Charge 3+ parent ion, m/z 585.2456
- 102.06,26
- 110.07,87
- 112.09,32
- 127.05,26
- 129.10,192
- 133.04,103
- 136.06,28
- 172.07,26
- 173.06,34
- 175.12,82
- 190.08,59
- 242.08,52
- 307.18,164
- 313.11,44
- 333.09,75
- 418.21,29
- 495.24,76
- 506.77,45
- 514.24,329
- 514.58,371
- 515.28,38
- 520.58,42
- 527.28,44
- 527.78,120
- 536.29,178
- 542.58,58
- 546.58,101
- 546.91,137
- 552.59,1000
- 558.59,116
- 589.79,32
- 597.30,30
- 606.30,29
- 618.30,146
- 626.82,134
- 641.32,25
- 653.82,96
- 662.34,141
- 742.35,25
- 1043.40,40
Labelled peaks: no ion series assigned
Proposed sequence: unassigned
Neutral mass: 1752.715 Da

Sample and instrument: Organism(s): Homo sapiens. Recorded for this sample: material: cultured cells (cell line). What were the spectra measured on? Q Exactive HF.